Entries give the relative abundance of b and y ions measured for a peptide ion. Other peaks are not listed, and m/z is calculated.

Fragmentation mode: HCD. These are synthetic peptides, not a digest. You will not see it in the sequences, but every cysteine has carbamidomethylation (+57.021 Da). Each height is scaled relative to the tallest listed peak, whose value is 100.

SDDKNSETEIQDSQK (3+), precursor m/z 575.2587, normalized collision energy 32
147.11 | 15% [y_1]
203.07 | 32% [b_2]
239.12 | 1% [y_4++]
275.17 | 8% [y_2]
303.15 | 5% [y_5++]
318.09 | 5% [b_3]
324.14 | 3% [b_6++]
359.69 | 15% [y_6++]
362.20 | 37% [y_3]
388.66 | 7% [b_7++]
439.18 | 10% [b_8++]
446.19 | 7% [b_4]
474.74 | 3% [y_8++]
477.23 | 65% [y_4]
503.70 | 5% [b_9++]
560.23 | 16% [b_5]
605.29 | 100% [y_5]
647.26 | 18% [b_6]
703.84 | 2% [y_12++]
718.37 | 90% [y_6]
761.35 | 9% [y_13++]
776.31 | 28% [b_7]
818.87 | 2% [y_14++]
847.42 | 31% [y_7]
877.35 | 11% [b_8]
948.46 | 26% [y_8]
1006.40 | 27% [b_9]
1077.51 | 1% [y_9]
1119.48 | 2% [b_10]
1164.54 | 2% [y_10]
1247.54 | 1% [b_11]
1278.58 | 2% [y_11]

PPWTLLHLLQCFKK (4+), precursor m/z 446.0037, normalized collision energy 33
147.11 | 50% [y_1]
195.11 | 9% [b_2]
211.64 | 3% [y_3++]
275.21 | 44% [y_2]
291.66 | 4% [y_4++]
355.69 | 6% [y_5++]
358.54 | 27% [y_8+++]
381.19 | 15% [b_3]
412.23 | 30% [y_6++]
422.28 | 25% [y_3]
423.24 | 93% [b_7++]
467.61 | 7% [y_11+++]
468.77 | 29% [y_7++]
479.78 | 60% [b_8++]
482.24 | 57% [b_4]
536.32 | 16% [b_9++]
537.30 | 93% [y_8++]
561.98 | 45% [y_13+++]
582.31 | 67% [y_4]
593.84 | 36% [y_9++]
595.32 | 64% [b_5]
600.35 | 22% [b_10++]
650.38 | 23% [y_10++]
700.91 | 75% [y_11++]
708.41 | 72% [b_6]
710.37 | 59% [y_5]
793.95 | 52% [y_12++]
823.45 | 100% [y_6]
845.47 | 29% [b_7]
936.53 | 63% [y_7]
958.55 | 3% [b_8]
1073.59 | 29% [y_8]
1186.68 | 9% [y_9]

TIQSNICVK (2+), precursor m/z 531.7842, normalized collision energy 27
147.11 | 7% [y_1]
215.14 | 34% [b_2]
246.18 | 4% [y_2]
317.17 | 1% [y_5++]
343.20 | 7% [b_3]
406.21 | 20% [y_3]
424.72 | 19% [y_7++]
430.23 | 1% [b_4]
481.26 | 4% [y_8++]
519.30 | 6% [y_4]
544.27 | 1% [b_5]
633.34 | 8% [y_5]
657.36 | 1% [b_6]
720.37 | 46% [y_6]
848.43 | 100% [y_7]
961.51 | 1% [y_8]

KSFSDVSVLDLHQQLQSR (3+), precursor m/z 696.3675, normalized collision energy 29
175.12 | 18% [y_1]
216.13 | 15% [b_2]
262.15 | 12% [y_2]
363.20 | 7% [b_3]
390.21 | 18% [y_3]
448.74 | 56% [y_7++]
503.29 | 19% [y_4]
505.28 | 91% [y_8++]
562.79 | 13% [y_9++]
565.26 | 13% [b_5]
619.34 | 18% [y_10++]
631.35 | 44% [y_5]
664.33 | 30% [b_6]
664.85 | 24% [b_12++]
668.87 | 6% [y_11++]
712.39 | 43% [y_12++]
728.88 | 12% [b_13++]
751.36 | 9% [b_7]
759.41 | 100% [y_6]
761.92 | 29% [y_13++]
792.90 | 8% [b_14++]
819.43 | 25% [y_14++]
849.45 | 12% [b_15++]
850.43 | 22% [b_8]
862.95 | 41% [y_15++]
896.47 | 59% [y_7]
936.48 | 52% [y_16++]
963.51 | 8% [b_9]
980.00 | 87% [y_17++]
1009.55 | 20% [y_8]
1078.54 | 60% [b_10]
1124.58 | 33% [y_9]
1191.63 | 21% [b_11]
1237.66 | 26% [y_10]
1328.68 | 6% [b_12]
1336.73 | 8% [y_11]
1423.77 | 10% [y_12]

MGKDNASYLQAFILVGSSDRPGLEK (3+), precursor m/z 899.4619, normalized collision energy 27
147.11 | 11% [y_1]
317.16 | 10% [b_3]
432.19 | 17% [b_4]
523.27 | 8% [y_10++]
543.31 | 9% [y_5]
546.23 | 7% [b_5]
572.80 | 12% [y_11++]
617.27 | 14% [b_6]
629.34 | 11% [y_12++]
663.81 | 26% [b_12++]
704.30 | 11% [b_7]
720.35 | 20% [b_13++]
776.90 | 9% [b_14++]
867.37 | 11% [b_8]
901.47 | 8% [y_8]
915.51 | 16% [y_17++]
980.45 | 15% [b_9]
988.51 | 22% [y_9]
997.04 | 12% [y_18++]
1040.56 | 25% [y_19++]
1045.53 | 100% [y_10]
1076.08 | 11% [y_20++]
1108.51 | 11% [b_10]
1133.10 | 21% [y_21++]
1144.60 | 54% [y_11]
1179.55 | 11% [b_11]
1190.61 | 28% [y_22++]
1257.68 | 36% [y_12]
1275.64 | 12% [b_24++]
1326.61 | 16% [b_12]
1370.76 | 9% [y_13]
1439.70 | 9% [b_13]
1517.83 | 9% [y_14]
1552.78 | 9% [b_14]

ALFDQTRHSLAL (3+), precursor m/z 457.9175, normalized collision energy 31
132.10 | 86% [y_1]
185.13 | 71% [b_2]
203.14 | 38% [y_2]
463.26 | 14% [y_8++]
485.25 | 18% [b_8++]
520.78 | 24% [y_9++]
528.76 | 100% [b_9++]
540.31 | 10% [y_5]
585.31 | 34% [b_10++]
594.31 | 88% [y_10++]
696.42 | 10% [y_6]
797.46 | 26% [y_7]
925.52 | 20% [y_8]
1040.55 | 31% [y_9]
1056.52 | 14% [b_9]

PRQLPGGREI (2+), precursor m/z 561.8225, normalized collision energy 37
132.10 | 5% [y_1]
254.16 | 41% [b_2]
296.68 | 2% [b_5++]
314.67 | 4% [y_6++]
382.22 | 16% [b_3]
431.75 | 32% [b_8++]
474.27 | 4% [y_4]
495.30 | 42% [b_4]
496.28 | 13% [b_9++]
513.30 | 14% [y_9++]
531.29 | 7% [y_5]
592.36 | 2% [b_5]
628.34 | 100% [y_6]
649.38 | 8% [b_6]
706.40 | 15% [b_7]
741.43 | 29% [y_7]
869.48 | 49% [y_8]

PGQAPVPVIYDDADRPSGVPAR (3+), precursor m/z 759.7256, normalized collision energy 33
155.08 | 7% [b_2]
172.11 | 5% [y_3++]
175.12 | 11% [y_1]
283.14 | 57% [b_3]
343.21 | 5% [y_3]
354.18 | 28% [b_4]
420.25 | 8% [y_8++]
451.23 | 3% [b_5]
499.30 | 1% [y_5]
513.28 | 13% [y_10++]
550.30 | 4% [b_6]
570.79 | 16% [y_11++]
628.30 | 3% [y_12++]
683.38 | 11% [y_7]
709.84 | 7% [y_13++]
766.38 | 10% [y_14++]
815.91 | 2% [y_15++]
839.48 | 12% [y_8]
864.44 | 65% [y_16++]
913.97 | 7% [y_17++]
962.50 | 100% [y_18++]
998.02 | 18% [y_19++]
1025.55 | 5% [y_10]
1090.56 | 10% [y_21++]
1140.58 | 3% [y_11]

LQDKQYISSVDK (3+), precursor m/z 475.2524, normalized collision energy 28
147.11 | 9% [y_1]
242.15 | 14% [b_2]
262.14 | 19% [y_2]
268.14 | 4% [y_5++]
307.17 | 2% [b_5++]
324.68 | 2% [y_6++]
357.18 | 3% [b_3]
361.21 | 9% [y_3]
388.70 | 8% [b_6++]
445.24 | 2% [b_7++]
448.24 | 17% [y_4]
470.24 | 1% [y_8++]
485.27 | 5% [b_4]
534.29 | 7% [y_9++]
535.27 | 100% [y_5]
591.80 | 33% [y_10++]
613.33 | 13% [b_5]
648.36 | 25% [y_6]
655.83 | 16% [y_11++]
776.39 | 35% [b_6]
811.42 | 17% [y_7]
889.48 | 2% [b_7]
939.48 | 7% [y_8]

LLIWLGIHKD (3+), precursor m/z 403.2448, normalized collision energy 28
134.04 | 1% [y_1]
200.10 | 2% [y_3++]
227.18 | 54% [b_2]
262.14 | 24% [y_2]
285.16 | 2% [y_5++]
340.26 | 4% [b_3]
341.70 | 5% [y_6++]
399.20 | 58% [y_3]
434.74 | 24% [y_7++]
491.28 | 14% [y_8++]
512.28 | 7% [y_4]
526.34 | 3% [b_4]
547.82 | 3% [y_9++]
569.30 | 75% [y_5]
682.39 | 100% [y_6]
868.47 | 65% [y_7]
981.55 | 3% [y_8]

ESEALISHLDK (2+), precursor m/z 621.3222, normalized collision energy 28
147.11 | 26% [y_1]
217.08 | 24% [b_2]
262.14 | 15% [y_2]
346.12 | 21% [b_3]
375.22 | 14% [y_3]
413.25 | 5% [y_7++]
417.16 | 17% [b_4]
448.76 | 14% [y_8++]
513.28 | 12% [y_9++]
530.25 | 17% [b_5]
556.80 | 19% [y_10++]
599.31 | 93% [y_5]
712.40 | 100% [y_6]
730.36 | 5% [b_7]
825.48 | 52% [y_7]
867.42 | 12% [b_8]
896.52 | 34% [y_8]
980.50 | 7% [b_9]
1025.56 | 16% [y_9]
1095.53 | 9% [b_10]

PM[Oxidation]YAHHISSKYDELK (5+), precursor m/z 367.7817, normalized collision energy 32
147.11 | 100% [y_1]
245.10 | 68% [b_2]
251.78 | 8% [b_6+++]
260.20 | 75% [y_2]
308.63 | 3% [b_5++]
318.48 | 3% [b_8+++]
377.16 | 48% [b_6++]
389.24 | 18% [y_3]
398.22 | 10% [y_6++]
408.16 | 57% [b_3]
433.70 | 5% [b_7++]
441.73 | 15% [y_7++]
452.90 | 5% [y_11+++]
476.58 | 4% [y_12+++]
477.22 | 10% [b_8++]
479.20 | 29% [b_4]
485.25 | 24% [y_8++]
504.27 | 41% [y_4]
520.73 | 4% [b_9++]
541.79 | 3% [y_9++]
584.78 | 5% [b_10++]
610.32 | 12% [y_10++]
616.25 | 79% [b_5]
667.33 | 74% [y_5]
753.31 | 11% [b_6]
795.42 | 17% [y_6]
882.46 | 4% [y_7]
953.43 | 3% [b_8]
969.49 | 11% [y_8]

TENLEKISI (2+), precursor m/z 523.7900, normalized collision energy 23
132.10 | 24% [y_1]
219.13 | 45% [y_2]
231.10 | 70% [b_2]
345.14 | 23% [b_3]
358.18 | 8% [b_6++]
408.74 | 9% [y_7++]
458.24 | 23% [b_8++]
460.31 | 11% [y_4]
587.27 | 9% [b_5]
589.36 | 27% [y_5]
702.44 | 14% [y_6]
715.36 | 6% [b_6]
816.48 | 100% [y_7]
828.45 | 42% [b_7]
915.48 | 26% [b_8]

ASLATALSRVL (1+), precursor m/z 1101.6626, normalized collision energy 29
272.16 | 7% [b_3]
343.20 | 11% [b_4]
387.27 | 11% [y_3]
444.25 | 15% [b_5]
474.30 | 10% [y_4]
515.28 | 29% [b_6]
587.39 | 10% [y_5]
628.37 | 25% [b_7]
658.42 | 12% [y_6]
715.40 | 10% [b_8]
759.47 | 4% [y_7]
871.50 | 100% [b_9]
943.59 | 7% [y_9]
970.57 | 67% [b_10]